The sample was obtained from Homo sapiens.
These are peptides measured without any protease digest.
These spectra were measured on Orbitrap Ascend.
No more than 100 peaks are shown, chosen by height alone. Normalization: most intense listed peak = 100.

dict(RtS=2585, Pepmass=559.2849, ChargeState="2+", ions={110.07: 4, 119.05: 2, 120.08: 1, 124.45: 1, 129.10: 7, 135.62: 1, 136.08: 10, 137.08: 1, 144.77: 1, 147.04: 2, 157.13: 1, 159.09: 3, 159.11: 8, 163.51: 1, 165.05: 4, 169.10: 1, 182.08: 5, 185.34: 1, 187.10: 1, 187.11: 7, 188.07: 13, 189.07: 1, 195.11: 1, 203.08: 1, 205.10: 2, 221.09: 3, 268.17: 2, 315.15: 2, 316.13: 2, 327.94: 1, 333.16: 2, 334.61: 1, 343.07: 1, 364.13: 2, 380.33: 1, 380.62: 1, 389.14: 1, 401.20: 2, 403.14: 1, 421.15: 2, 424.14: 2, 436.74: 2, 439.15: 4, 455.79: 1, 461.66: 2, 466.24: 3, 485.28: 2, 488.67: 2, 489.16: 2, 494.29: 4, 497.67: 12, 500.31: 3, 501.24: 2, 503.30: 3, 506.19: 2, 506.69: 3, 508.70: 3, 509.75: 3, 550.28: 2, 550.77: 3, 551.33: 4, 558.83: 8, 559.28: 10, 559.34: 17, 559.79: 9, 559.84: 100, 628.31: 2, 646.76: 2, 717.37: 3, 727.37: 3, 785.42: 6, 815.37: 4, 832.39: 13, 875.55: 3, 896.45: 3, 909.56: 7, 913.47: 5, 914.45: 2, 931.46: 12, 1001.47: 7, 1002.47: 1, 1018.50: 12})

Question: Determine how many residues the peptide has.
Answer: Residue count: 9.

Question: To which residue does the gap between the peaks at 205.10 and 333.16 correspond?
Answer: The distance between the peaks is 128.06, which fits the residue mass of glutamine (Q), 128.06.

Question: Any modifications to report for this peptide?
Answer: Modifications to report: none.

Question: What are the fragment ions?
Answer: 832.39: y6; 931.46: y7; 1018.50: y8; 159.11: a2; 1001.47: y8-NH3; 187.11: b2; 785.42: b7; 913.47: b8; 815.37: y6-NH3; 159.09: immonium W; 896.45: b8-NH3; 717.37: y5; 466.24: y7++; 509.75: y8++; 550.77: precursor-NH3++; 205.10: y1; 316.13: y2-NH3; 268.17: b3-H2O; 315.15: y2-H2O; 333.16: y2; 550.28: precursor-H2O++; 401.20: b4; 501.24: y8-NH3++; 169.10: b2-H2O; 1002.47: y8-NH3 M+1

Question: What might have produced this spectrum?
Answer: VSVDKQQQW [0.99]

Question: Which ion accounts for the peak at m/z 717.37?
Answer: The identity of the m/z 717.37 peak is y5: the last 5 residues (KQQQW), charge 1+.